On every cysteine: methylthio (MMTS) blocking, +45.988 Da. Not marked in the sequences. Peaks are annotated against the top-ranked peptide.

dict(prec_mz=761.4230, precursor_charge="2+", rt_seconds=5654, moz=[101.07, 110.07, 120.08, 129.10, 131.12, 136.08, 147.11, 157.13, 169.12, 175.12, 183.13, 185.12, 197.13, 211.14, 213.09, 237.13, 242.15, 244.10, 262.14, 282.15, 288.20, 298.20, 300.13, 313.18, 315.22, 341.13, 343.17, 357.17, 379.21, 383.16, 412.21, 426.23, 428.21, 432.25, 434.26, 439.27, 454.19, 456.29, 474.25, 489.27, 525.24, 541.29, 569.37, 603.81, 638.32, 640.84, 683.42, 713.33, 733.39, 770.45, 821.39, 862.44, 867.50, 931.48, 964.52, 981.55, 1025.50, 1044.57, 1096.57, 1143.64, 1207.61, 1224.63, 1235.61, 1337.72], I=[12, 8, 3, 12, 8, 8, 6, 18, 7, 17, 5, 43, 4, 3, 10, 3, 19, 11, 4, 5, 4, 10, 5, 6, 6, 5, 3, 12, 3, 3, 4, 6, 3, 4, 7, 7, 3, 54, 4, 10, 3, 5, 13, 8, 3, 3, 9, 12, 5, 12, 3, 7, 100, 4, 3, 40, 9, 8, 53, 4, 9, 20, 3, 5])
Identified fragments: y1 at 175.12, LP internal at 211.14, LQ internal at 242.15, QD internal at 244.10, ALQD internal at 428.21, y8^2+ at 434.26, y4-NH3 at 439.27, y4 at 456.29, b5 at 541.29, y5 at 569.37, y11-H2O^2+ at 603.81, b6-NH3 at 638.32, y6 at 683.42, y7 at 770.45, y8 at 867.50, y9-NH3 at 964.52, y9 at 981.55, y10 at 1096.57, y11-NH3 at 1207.61, y11 at 1224.63, y12 at 1337.72
Matches:
#1 LALQDNPSNLPALR (very high, 99%)
Modifications: none
Calculated mass: 1520.8311 Da
Precursor error: +0.2 ppm
Intensity explained: 57%
Backbone bonds with an ion: 10 of 13
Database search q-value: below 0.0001
Residues whose order the peaks leave open: L1-A2, P11-L13

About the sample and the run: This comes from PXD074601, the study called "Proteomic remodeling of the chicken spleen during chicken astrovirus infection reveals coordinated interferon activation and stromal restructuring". Sample origin: Gallus gallus. Sample details: strain: specific-pathogen-free White Leghorn; material: spleen; time: 4 days post-infection. The protein sample was treated with trypsin for digestion. The data come from Q Exactive.